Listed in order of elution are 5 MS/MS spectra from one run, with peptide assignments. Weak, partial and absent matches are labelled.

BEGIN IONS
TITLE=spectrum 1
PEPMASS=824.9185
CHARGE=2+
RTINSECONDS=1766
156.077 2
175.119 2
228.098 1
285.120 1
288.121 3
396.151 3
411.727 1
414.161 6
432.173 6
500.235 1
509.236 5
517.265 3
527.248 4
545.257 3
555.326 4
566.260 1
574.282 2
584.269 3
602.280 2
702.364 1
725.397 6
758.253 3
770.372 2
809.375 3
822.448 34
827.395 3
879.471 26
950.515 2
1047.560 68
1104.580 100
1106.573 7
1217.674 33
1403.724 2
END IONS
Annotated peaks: 175.119 y1 | 228.098 b3-18 | 285.120 b4-18 | 288.121 int(TGE) | 414.161 b5-18 | 432.173 b5 | 517.265 a6 | 527.248 b6-18 | 545.257 b6 | 555.326 y5 | 574.282 a7 | 584.269 b7-18 | 602.280 b7 | 702.364 y15^2+ | 725.397 y7 | 770.372 b9 | 809.375 b10-18 | 822.448 y8 | 827.395 b10 | 879.471 y9 | 950.515 y10 | 1047.560 y11 | 1104.580 y12 | 1217.674 y13 | 1403.724 y15
Peptide: GSTGEIGPAGPP[Oxidation]GPP[Oxidation]GLR [70%]
Observed mass: 1647.822 Da

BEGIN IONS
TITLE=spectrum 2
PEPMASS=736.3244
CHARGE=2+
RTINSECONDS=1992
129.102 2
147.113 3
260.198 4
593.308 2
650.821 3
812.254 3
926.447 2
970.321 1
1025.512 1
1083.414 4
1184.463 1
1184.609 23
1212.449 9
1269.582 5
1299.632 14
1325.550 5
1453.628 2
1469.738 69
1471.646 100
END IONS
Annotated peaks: 129.102 y1-18 | 147.113 y1 | 260.198 y2 | 812.254 b7 | 926.447 y8 | 970.321 b9 | 1025.512 y9 | 1083.414 b10 | 1184.463 a11 | 1212.449 b11 | 1269.582 y11 | 1325.550 b12 | 1471.646 precursor
Peptide: SDDEVEDSAIELK + a sodium ion in place of a proton (+21.982 Da) (site open) [40%]
Observed mass: 1470.634 Da

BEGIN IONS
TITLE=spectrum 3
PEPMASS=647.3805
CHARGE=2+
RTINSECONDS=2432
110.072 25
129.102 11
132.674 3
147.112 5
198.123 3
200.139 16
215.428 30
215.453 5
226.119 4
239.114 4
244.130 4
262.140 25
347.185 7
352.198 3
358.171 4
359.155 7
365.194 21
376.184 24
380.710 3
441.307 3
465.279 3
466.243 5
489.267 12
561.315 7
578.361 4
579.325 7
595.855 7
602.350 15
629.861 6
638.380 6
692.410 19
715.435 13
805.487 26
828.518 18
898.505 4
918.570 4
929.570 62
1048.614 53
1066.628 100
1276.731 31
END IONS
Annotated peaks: 110.072 immonium H | 129.102 y1-18 | 147.112 y1 | 200.139 a2 | 239.114 int(HT) | 244.130 y2-18 | 262.140 y2 | 347.185 b3-18 | 352.198 int(LHT) | 358.171 y3-18 | 359.155 y3-17 | 365.194 b3 | 376.184 y3 | 441.307 int(TLIL) | 465.279 int(LHTL) | 466.243 b4 | 489.267 y4 | 561.315 b5-18 | 579.325 b5 | 602.350 y5 | 638.380 precursor-18^2+ | 692.410 b6 | 715.435 y6 | 805.487 b7 | 828.518 y7 | 918.570 b8 | 929.570 y8 | 1048.614 y9-18 | 1066.628 y9
Peptide: NLHTLILINN[Deamidated]K [98%]
Backbone bonds with an ion: 9 of 10; Protein match: Decorin (DCN, P21793); Observed mass: 1292.746 Da; Residues whose order the peaks leave open: N1-L2

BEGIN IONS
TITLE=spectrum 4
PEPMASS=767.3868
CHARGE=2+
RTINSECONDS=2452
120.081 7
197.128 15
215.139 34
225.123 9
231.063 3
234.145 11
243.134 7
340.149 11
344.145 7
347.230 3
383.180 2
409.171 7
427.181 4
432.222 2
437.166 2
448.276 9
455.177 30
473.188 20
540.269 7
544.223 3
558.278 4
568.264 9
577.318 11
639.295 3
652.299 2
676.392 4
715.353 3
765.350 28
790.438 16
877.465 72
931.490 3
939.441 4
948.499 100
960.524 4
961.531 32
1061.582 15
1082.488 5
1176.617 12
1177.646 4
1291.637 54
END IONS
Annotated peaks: 215.139 a2 | 225.123 b2-18 | 231.063 int(DD) | 234.145 y2 | 243.134 b2 | 340.149 b3-18 | 344.145 int(IDD) | 347.230 y3 | 448.276 y4 | 455.177 b4-18 | 473.188 b4 | 568.264 b5-18 | 577.318 y5 | 639.295 b6-18 | 676.392 y6 | 790.438 y7 | 877.465 y8 | 939.441 b9-18 | 948.499 y9 | 1061.582 y10 | 1176.617 y11 | 1291.637 y12
Peptide: EIDDLASNVETISK [99%]
Backbone bonds with an ion: 11 of 13; Protein match: Myosin-2 (MYH2, Q9BE41); Observed mass: 1532.759 Da; Peptide ends: one end was not made by the enzyme; Residues whose order the peaks leave open: E1-I2, S13-K14

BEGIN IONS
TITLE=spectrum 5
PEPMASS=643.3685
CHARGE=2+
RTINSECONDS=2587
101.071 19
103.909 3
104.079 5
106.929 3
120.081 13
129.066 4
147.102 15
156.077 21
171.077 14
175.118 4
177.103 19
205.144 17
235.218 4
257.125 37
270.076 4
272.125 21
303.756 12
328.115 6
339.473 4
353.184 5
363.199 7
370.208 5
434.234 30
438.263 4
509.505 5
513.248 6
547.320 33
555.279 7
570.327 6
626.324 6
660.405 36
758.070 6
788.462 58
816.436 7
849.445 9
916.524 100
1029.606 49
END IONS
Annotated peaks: 101.071 a2 | 129.066 b2 | 175.118 y1 | 257.125 b3 | 353.184 b4-17 | 363.199 y3 | 370.208 b4 | 434.234 y4 | 547.320 y5 | 570.327 y10-18^2+ | 626.324 b6 | 660.405 y6 | 788.462 y7 | 916.524 y8 | 1029.606 y9
Peptide: AGQIQQLLASTR [90%]
Backbone bonds with an ion: 9 of 11; Protein match: Collagen alpha-3(VI) chain (COL6A3, E1BB91); Observed mass: 1284.722 Da; Peptide ends: one end was not made by the enzyme; Residues whose order the peaks leave open: A1-G2, S10-T11

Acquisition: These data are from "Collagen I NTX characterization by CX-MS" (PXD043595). Sample organism: Bos taurus. Recorded for this sample: material: tendon collagen I; extract: cyanogen bromide then trypsin digest. The proteins underwent trypsin digestion. The mass spectrometer used for acquisition was Q Exactive HF.